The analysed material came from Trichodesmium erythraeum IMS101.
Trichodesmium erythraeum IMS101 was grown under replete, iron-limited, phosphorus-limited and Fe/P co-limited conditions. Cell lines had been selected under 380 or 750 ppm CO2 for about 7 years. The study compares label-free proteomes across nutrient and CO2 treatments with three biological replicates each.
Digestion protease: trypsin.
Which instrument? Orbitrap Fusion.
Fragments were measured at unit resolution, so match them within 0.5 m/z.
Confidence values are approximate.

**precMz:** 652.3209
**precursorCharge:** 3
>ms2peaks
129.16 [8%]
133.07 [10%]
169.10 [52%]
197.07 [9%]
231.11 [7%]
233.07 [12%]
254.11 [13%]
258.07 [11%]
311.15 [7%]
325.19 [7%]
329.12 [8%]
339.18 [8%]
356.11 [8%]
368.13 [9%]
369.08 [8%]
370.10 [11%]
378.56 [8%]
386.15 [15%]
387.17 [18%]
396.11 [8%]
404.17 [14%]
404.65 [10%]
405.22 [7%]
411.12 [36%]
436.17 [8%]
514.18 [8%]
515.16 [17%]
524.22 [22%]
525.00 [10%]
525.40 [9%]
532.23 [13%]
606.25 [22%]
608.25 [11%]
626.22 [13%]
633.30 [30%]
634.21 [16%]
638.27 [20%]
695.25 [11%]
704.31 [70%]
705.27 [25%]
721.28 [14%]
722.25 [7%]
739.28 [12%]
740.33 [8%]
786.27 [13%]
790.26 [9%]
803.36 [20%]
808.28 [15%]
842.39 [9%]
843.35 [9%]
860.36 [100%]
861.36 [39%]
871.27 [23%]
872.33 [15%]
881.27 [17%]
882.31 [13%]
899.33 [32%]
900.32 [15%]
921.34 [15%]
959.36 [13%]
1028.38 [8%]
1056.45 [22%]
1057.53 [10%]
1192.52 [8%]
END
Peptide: IC[Carbamidomethyl]HLNTC[Carbamidomethyl]PVGVATQQEK (prob. 0.99)
Molecular formula: C81H135N25O27S2; Theoretical neutral mass: 1953.9401 Da; Error: +0.4 ppm; Share of listed intensity explained: 63%; Bond coverage: 13 of 16; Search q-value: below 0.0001; Protein: glutamate synthase (ferredoxin) (Tery_0466, Q119A1); Position in protein: 1170-1186; Neutral mass: 1953.941 Da
Peak labels: {"404.17": "y3", "532.23": "y4", "633.30": "y5", "704.31": "y6", "803.36": "y7", "860.36": "y8", "959.36": "y9", "1056.45": "y10", "921.34": "y16^2+", "411.12": "b3", "524.22": "b4", "638.27": "b5", "739.28": "b6", "370.10": "b6^2+", "899.33": "b7", "626.22": "b11^2+", "129.16": "y1-H2O", "258.07": "y2-H2O", "386.15": "y3-H2O", "387.17": "y3-NH3", "514.18": "y4-H2O", "515.16": "y4-NH3", "842.39": "y8-H2O", "721.28": "b6-H2O", "881.27": "b7-H2O", "634.21": "y5 isotope", "705.27": "y6 isotope", "861.36": "y8 isotope", "900.32": "b7 isotope", "1057.53": "y10 isotope"}